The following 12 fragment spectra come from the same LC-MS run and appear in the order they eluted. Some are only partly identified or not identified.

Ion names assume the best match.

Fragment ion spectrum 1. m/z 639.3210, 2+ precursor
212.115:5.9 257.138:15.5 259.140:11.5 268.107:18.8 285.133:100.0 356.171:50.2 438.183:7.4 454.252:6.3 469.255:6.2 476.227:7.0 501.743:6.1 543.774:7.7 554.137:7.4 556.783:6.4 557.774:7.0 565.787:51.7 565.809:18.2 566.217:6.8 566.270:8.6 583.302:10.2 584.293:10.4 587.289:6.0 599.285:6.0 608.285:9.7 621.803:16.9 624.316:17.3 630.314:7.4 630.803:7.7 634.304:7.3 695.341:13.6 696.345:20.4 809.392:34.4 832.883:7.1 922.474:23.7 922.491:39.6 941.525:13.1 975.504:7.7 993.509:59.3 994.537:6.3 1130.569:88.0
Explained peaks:
695.341,y6+
809.392,y7+ +N
922.474,y8+ +L
993.509,y9+ +A
1130.569,y10+ +H
565.787,y10++
285.133,b2+ +FH
356.171,b3+ +A
469.255,b4+ +L
583.302,b5+ +N
501.743,b9++
259.140,y2-NH3+
975.504,y9-H2O+
556.783,y10-H2O++
566.270,b5-NH3+
257.138,a2+
630.314,p-H2O++
630.803,p-NH3++
Putative peptide: FHALNAAYNTR, confident
Formula: C57H84N18O16
Backbone bonds with an ion: 6 of 10
Protein: 2-oxo-4-hydroxy-4-carboxy-5-ureidoimidazoline decarboxylase (CCNA_02689, A0A0H3CCU1)

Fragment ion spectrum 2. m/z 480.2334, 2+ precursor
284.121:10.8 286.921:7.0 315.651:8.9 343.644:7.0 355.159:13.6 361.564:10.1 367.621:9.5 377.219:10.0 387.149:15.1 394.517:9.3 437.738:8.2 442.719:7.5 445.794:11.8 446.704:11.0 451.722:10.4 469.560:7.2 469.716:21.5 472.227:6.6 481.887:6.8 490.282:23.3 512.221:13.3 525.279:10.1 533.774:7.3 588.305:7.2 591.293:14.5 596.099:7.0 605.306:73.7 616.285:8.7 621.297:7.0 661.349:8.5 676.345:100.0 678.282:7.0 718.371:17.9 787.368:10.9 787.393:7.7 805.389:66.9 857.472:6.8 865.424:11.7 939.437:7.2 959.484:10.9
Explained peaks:
490.282,y4+
605.306,y5+ +D
676.345,y6+ +A
805.389,y7+ +E
451.722,y8++ +P
284.121,b3+ +GPE
355.159,b4+ +A
787.368,y7-H2O+
442.719,y8-H2O++
387.149,internal EADA
Putative peptide: GPEADAIMR, confident
Formula: C39H66N12O14S
Backbone bonds with an ion: 5 of 8
Protein: peptidoglycan lytic exotransglycosylase (CCNA_03856, A0A0H3CDC9)

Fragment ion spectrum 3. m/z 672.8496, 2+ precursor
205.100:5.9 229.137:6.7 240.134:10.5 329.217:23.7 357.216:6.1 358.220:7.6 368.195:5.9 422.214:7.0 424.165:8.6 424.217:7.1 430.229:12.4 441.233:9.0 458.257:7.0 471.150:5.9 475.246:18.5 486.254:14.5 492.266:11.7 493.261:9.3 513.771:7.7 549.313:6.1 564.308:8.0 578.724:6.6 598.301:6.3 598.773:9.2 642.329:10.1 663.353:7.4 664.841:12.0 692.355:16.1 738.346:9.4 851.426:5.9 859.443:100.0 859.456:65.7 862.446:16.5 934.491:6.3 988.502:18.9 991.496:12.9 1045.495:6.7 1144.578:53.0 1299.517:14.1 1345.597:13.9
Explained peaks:
492.266,y4+
859.443,y8+
430.229,y8++
988.502,y9+ +E
1144.578,y11+ +GV
357.216,b4+
486.254,b5+ +E
240.134,b3-H2O+
934.491,b10-H2O+
368.195,internal PAQA
598.301,internal PAQAVM
Putative peptide: TVGVEPAQAVMSR, probable
Formula: C56H97N17O19S
Backbone bonds with an ion: 4 of 12
Protein: Glutamine amidotransferase, class I (CCNA_03234, A0A0H3CCN4)

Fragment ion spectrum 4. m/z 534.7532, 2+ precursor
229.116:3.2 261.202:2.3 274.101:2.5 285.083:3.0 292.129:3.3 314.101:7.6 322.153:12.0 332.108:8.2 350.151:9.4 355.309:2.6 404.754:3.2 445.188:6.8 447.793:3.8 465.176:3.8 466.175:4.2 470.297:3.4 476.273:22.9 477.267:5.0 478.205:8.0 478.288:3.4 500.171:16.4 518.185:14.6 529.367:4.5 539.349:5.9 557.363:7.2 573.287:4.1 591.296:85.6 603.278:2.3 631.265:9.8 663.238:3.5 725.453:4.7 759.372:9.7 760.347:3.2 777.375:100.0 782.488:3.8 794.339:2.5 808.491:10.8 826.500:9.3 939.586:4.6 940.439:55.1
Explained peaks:
476.273,y4+
591.296,y5+ +D
777.375,y6+ +W
940.439,y7+ +Y
292.129,b3+ +GAY
478.205,b4+ +W
573.287,y5-H2O+
759.372,y6-H2O+
760.347,y6-NH3+
322.153,internal YW-CO
332.108,internal DSE
350.151,internal YW
465.176,internal YWD
518.185,internal WDSE
Putative peptide: GAYWDSEIK, confident
Formula: C49H69N11O16
Backbone bonds with an ion: 4 of 8
Protein: Bifunctional protein PutA (putA, A0A0H3C5Q1)

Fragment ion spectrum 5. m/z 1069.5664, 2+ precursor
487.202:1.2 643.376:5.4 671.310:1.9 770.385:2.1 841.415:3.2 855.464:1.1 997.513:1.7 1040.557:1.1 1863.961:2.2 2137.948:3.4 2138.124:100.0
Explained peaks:
643.376,y6+
855.464,y8+ +PD
1040.557,y10+ +GK
487.202,b4+
671.310,b6+ +LA
770.385,b7+ +V
841.415,b8+ +A
1863.961,b19+
2138.124,p+
Putative peptide: GHYELAVAGLSGKPDPTAVQK, probable
Formula: C95H152N26O30
Backbone bonds with an ion: 8 of 20
Protein: Glucoamylase (CCNA_02365, A0A0H3C8W2)

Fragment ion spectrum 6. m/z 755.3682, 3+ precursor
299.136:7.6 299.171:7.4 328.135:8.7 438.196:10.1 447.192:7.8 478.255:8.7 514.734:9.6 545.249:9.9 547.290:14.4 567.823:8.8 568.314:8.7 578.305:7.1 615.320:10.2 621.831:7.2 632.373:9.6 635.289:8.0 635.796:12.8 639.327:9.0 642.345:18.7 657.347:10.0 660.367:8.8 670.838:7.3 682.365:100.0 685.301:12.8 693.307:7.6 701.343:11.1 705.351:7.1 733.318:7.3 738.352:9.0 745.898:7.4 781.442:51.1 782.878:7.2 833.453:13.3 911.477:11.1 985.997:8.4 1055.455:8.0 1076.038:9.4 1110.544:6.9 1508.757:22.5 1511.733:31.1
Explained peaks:
682.365,y6+
781.442,y7+ +V
1055.455,b9+
635.289,b11++ +LT
782.878,b14-H2O++
Putative peptide: NDNAKGEYYLTDVVGLAHER, possible

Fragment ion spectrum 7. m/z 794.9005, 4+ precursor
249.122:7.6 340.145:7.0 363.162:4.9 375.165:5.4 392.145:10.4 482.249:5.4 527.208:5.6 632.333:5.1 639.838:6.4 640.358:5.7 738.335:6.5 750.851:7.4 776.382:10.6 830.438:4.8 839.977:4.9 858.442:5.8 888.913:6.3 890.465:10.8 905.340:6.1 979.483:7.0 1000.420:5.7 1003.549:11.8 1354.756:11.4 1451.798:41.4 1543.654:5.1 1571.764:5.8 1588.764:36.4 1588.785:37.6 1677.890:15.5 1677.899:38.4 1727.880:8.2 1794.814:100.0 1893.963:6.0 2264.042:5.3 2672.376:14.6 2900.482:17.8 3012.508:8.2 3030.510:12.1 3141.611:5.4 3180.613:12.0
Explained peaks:
1354.756,y12+
1451.798,y13+ +P
1677.899,y15+ +PE
2672.376,y24+
2900.482,y26+ +DL
392.145,b3+ +FED
3030.510,b27+
830.438,y15-H2O++
3012.508,b27-H2O+
249.122,a2+
Putative peptide: FEDLSVDHEGKEIPEPPMVDQAVRPLTK, probable
Formula: C140H222N36O46S
Backbone bonds with an ion: 7 of 27
Protein: DNA recombination protein RmuC homolog (CCNA_00272, A0A0H3C465)

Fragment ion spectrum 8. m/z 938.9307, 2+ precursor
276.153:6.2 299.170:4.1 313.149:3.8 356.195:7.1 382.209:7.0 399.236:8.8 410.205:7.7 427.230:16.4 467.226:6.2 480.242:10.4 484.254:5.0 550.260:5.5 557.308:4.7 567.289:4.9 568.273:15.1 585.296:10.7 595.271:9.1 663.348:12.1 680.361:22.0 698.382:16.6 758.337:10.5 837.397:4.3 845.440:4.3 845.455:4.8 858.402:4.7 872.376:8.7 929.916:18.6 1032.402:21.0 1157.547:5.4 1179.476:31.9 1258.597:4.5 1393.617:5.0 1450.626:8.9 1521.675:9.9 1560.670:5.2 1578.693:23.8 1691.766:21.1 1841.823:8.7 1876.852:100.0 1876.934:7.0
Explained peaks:
276.153,y2+ +EK
480.242,y4+ +GF
595.271,y5+ +D
758.337,y6+ +Y
872.376,y7+ +N
1032.402,y8+ +C[Carbamidomethyl]
1179.476,y9+ +F
1393.617,y11+ +TI
1450.626,y12+ +G
1521.675,y13+ +A
1578.693,y14+ +G
1691.766,y15+ +I
299.170,b3+ +ANI
356.195,b4+ +G
427.230,b5+ +A
484.254,b6+ +G
585.296,b7+ +T
698.382,b8+ +I
845.455,b9+ +F
1560.670,y14-H2O+
837.397,y15-H2O++
410.205,b5-NH3+
467.226,b6-NH3+
567.289,b7-H2O+
568.273,b7-NH3+
680.361,b8-H2O+
399.236,a5+
929.916,p-H2O++
1876.852,p+
Putative peptide: ANIGAGTIFC[Carbamidomethyl]NYDGFEK, confident
Formula: C83H121N21O27S
Backbone bonds with an ion: 13 of 16
Protein: Bifunctional protein GlmU (glmU, B8GYT1)

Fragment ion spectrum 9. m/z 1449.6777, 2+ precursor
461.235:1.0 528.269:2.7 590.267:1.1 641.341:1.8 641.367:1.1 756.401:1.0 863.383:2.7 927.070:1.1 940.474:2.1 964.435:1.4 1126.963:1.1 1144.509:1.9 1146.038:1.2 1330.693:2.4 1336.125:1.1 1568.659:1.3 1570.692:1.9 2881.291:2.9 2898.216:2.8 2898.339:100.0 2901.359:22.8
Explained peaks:
461.235,y4+
590.267,y5+ +E
863.383,y7+ +SW
964.435,y8+ +T
1568.659,y14+
528.269,b5+
641.341,b6+ +I
940.474,b9+ +NNA
2898.339,p+
Putative peptide: EVDALINNAGYGLPGTYDATSWEDQAK, probable
Formula: C127H188N32O46
Backbone bonds with an ion: 8 of 26
Protein: Ketoacyl reductase hetN (hetN, A0A0H3C620)

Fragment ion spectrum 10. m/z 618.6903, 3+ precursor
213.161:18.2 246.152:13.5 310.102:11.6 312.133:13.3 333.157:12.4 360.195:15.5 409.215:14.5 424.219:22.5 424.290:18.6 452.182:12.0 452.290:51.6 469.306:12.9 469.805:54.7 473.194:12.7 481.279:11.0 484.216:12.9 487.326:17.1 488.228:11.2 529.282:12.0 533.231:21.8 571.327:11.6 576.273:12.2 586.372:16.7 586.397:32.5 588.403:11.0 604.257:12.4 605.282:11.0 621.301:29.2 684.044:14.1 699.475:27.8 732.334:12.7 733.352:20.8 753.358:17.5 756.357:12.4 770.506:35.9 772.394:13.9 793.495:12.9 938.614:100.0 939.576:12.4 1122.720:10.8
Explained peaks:
487.326,y5+
586.397,y6+ +V
699.475,y7+ +L
770.506,y8+ +A
938.614,y10+ +PA
469.805,y10++
1122.720,y12+ +LA
533.231,b6+
732.334,b8+ +AQ
Putative peptide: AFGEGAAQLAPAALVVGIAK, probable
Formula: C85H140N22O24
Backbone bonds with an ion: 7 of 19
Protein: Short-chain fatty acids transporter (CCNA_00614, A0A0H3C552)

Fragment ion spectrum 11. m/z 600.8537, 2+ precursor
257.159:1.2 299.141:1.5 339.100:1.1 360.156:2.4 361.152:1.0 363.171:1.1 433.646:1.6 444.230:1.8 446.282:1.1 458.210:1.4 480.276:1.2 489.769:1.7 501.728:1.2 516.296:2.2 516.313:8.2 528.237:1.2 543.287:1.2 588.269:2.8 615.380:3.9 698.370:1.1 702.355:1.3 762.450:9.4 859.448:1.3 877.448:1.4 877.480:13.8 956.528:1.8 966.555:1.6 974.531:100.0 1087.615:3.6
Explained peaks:
516.313,y4+
615.380,y5+ +V
762.450,y6+ +F
877.480,y7+ +D
974.531,y8+ +P
1087.615,y9+ +L
257.159,y2-NH3+
956.528,y8-H2O+
360.156,internal PDF
588.269,internal PDFVE
Putative peptide: LLPDFVELVR, confident
Formula: C57H93N13O15
Backbone bonds with an ion: 6 of 9
Protein: histidine kinase (CCNA_03333, A0A0H3CD01)

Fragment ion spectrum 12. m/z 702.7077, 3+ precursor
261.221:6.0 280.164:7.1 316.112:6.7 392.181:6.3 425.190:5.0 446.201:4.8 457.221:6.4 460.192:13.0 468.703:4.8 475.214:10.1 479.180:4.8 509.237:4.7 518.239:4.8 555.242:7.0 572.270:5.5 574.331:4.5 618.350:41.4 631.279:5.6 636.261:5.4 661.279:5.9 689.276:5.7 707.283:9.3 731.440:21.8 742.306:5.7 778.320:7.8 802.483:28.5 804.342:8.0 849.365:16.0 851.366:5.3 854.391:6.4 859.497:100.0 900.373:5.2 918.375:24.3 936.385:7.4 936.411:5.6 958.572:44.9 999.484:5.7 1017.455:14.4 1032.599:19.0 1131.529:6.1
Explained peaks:
618.350,y6+
731.440,y7+ +L
802.483,y8+ +A
859.497,y9+ +G
958.572,y10+ +V
636.261,b5+
707.283,b6+ +A
778.320,b7+ +A
849.365,b8+ +A
936.385,b9+ +S
689.276,b6-H2O+
918.375,b9-H2O+
1017.455,b10-H2O+
392.181,internal DLY
Putative peptide: EDLYDAAASVLVGALTTAVAR, confident
Formula: C92H152N24O32
Backbone bonds with an ion: 10 of 20
Protein: 6-phosphogluconolactonase (pgl, Q9A6N1)

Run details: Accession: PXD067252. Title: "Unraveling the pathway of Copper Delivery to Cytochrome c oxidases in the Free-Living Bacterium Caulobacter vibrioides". Sample species: Caulobacter vibrioides NA1000. The study examines how Caulobacter vibrioides delivers copper to its aa3-type and cbb3-type cytochrome c oxidases, including the roles of the FixI ATPase, the PccA chaperone, CtaG and the outer membrane receptor TccA. Label-free proteomics compared whole-cell proteomes of wild type and Cu-trafficking or oxidase mutants, and of cells grown aerobically or microaerobically in PYE medium. Sample details: strain: NA1000; material: whole cells. The peptides result from digestion with trypsin. Acquisition was done on timsTOF Pro.